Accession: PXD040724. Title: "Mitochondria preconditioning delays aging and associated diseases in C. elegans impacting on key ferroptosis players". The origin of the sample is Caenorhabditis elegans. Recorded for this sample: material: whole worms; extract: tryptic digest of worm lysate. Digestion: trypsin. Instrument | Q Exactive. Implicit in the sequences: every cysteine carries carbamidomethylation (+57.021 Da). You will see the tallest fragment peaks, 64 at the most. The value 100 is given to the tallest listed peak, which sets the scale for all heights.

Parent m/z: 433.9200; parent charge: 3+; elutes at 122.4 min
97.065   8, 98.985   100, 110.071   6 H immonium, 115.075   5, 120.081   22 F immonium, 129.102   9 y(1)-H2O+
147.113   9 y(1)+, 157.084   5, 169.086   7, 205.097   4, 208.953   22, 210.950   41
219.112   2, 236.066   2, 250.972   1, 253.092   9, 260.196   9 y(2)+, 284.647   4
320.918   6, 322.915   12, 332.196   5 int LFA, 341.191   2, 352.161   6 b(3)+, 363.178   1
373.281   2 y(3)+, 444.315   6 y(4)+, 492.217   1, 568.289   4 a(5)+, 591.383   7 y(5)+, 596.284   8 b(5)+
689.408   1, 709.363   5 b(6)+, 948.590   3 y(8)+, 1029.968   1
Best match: VDHPFLFAIIK 99%
Mods: none
Molecular formula: C65H98N14O14
Theoretical neutral mass: 1298.7387 Da
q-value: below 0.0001
Taxon: Caenorhabditis elegans
Residues whose order the peaks leave open: V1-H3, P4-F5